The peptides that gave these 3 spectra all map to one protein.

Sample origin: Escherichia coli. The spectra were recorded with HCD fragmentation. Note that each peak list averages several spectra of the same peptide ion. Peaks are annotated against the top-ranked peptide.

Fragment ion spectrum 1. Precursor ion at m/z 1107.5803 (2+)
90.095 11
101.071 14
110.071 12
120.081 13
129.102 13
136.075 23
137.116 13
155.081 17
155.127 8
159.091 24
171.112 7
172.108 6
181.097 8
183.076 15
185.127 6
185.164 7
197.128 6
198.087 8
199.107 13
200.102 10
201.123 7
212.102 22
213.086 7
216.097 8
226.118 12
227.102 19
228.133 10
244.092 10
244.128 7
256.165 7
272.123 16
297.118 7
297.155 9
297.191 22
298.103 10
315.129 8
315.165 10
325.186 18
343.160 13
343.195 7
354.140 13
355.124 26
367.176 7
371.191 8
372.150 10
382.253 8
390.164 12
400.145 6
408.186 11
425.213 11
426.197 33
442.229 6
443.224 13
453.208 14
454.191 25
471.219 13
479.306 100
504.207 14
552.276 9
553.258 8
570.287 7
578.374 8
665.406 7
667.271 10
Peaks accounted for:
| m/z | ion |
|---|---|
| 155.13 | y1 |
| 382.25 | y4 |
| 479.31 | y5 |
| 578.37 | y6 |
| 665.41 | y7 |
| 200.10 | b2 |
| 315.13 | b3 |
| 372.15 | b4 |
| 471.22 | b5 |
| 570.29 | b6 |
| 137.12 | y1-H2O |
| 183.08 | b2-NH3 |
| 297.12 | b3-H2O |
| 298.10 | b3-NH3 |
| 354.14 | b4-H2O |
| 355.12 | b4-NH3 |
| 453.21 | b5-H2O |
| 454.19 | b5-NH3 |
| 552.28 | b6-H2O |
| 553.26 | b6-NH3 |
| 101.07 | a1 |
| 172.11 | a2 |
| 443.22 | a5 |
| 155.08 | int(PG) |
| 171.11 | int(GL) |
| 181.10 | int(TP-H2O) |
| 197.13 | int(VP) |
| 199.11 | int(TP) |
| 201.12 | int(VT) |
| 212.10 | int(PGG) |
| 227.10 | int(PE) |
| 228.13 | int(GGL) |
| 244.09 | int(ADG) |
| 256.17 | int(GVV) |
| 272.12 | int(DGV) |
| 325.19 | int(PGGL) |
| 343.16 | int(ADGV) |
| 371.19 | int(DGVV) |
| 390.16 | int(PEY) |
| 504.21 | int(PEYN) |
| 667.27 | int(PEYNY) |
| 136.08 | imm. Y |
Candidate sequences:
1. QADGVVIVTPEYNYSVPGGLK[Label:13C(6)15N(2)] (99%)

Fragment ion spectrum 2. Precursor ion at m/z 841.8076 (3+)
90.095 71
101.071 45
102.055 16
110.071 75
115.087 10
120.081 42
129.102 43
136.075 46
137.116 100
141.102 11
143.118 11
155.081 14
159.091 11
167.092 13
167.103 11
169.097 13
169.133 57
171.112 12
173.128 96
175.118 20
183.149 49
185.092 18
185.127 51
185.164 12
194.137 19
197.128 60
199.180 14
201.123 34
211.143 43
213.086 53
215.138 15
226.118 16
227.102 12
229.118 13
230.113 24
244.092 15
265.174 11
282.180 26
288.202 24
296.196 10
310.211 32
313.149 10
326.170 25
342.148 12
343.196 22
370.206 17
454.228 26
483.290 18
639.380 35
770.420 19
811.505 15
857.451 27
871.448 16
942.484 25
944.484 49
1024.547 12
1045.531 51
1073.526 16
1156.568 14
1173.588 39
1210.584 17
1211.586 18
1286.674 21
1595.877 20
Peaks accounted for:
| m/z | ion |
|---|---|
| 185.13 | y1 |
| 370.21 | y4 |
| 483.29 | y5 |
| 639.38 | y7 |
| 770.42 | y8 |
| 857.45 | y9 |
| 944.48 | y10 |
| 1045.53 | y11 |
| 1173.59 | y12 |
| 1286.67 | y13 |
| 1595.88 | y16 |
| 211.14 | b2 |
| 326.17 | b3 |
| 454.23 | b4 |
| 1156.57 | y12-NH3 |
| 183.15 | a2 |
| 265.17 | int(AGK[Label:13C(6)15N(2)]) |
| 282.18 | int(PLA) |
| 310.21 | int(PVL) |
| 343.20 | int(IQT) |
| 101.07 | imm. Q |
Candidate sequences:
1. LPDQPLAGK[Label:13C(6)15N(2)]PVLIQTSSMGVIGGAR[Label:13C(6)15N(4)] (99%)

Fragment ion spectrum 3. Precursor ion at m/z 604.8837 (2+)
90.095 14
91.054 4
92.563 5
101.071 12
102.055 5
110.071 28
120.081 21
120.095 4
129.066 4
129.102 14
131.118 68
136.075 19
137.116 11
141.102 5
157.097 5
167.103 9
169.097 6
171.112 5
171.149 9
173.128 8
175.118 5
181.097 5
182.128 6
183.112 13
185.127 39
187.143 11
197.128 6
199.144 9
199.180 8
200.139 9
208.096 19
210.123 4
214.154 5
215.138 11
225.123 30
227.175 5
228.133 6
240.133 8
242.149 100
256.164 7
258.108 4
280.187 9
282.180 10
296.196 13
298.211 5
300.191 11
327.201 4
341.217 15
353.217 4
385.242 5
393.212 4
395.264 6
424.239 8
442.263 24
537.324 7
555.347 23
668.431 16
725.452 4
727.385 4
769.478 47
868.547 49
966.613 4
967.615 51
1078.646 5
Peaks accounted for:
| m/z | ion |
|---|---|
| 185.13 | y1 |
| 298.21 | y2 |
| 385.24 | y3 |
| 442.26 | y4 |
| 555.35 | y5 |
| 668.43 | y6 |
| 769.48 | y7 |
| 868.55 | y8 |
| 967.62 | y9 |
| 242.15 | b2 |
| 341.22 | b3 |
| 1078.65 | y10-NH3 |
| 225.12 | b2-NH3 |
| 214.15 | a2 |
| 171.11 | int(LG) |
| 171.15 | int(VV-CO) |
| 187.14 | int(TL-CO) |
| 197.13 | int(TL-H2O) |
| 199.14 | int(VV) |
| 199.18 | int(LL-CO) |
| 200.14 | int(QV-CO) |
| 215.14 | int(TL) |
| 227.18 | int(LL) |
| 228.13 | int(QV) |
| 282.18 | int(VVT-H2O) |
| 300.19 | int(VVT) |
| 327.20 | int(QVV) |
| 101.07 | imm. Q |
Candidate sequences:
1. LQVVTLLGSLR[Label:13C(6)15N(4)] (99%)

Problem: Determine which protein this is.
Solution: Quinone reductase (chrR, P0AGE6).

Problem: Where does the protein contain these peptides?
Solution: LQVVTLLGSLR (5-15), QADGVVIVTPEYNYSVPGGLK (72-92), LPDQPLAGKPVLIQTSSMGVIGGAR (101-125).

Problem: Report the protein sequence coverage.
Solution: 30% of the protein: 57 of 188 residues.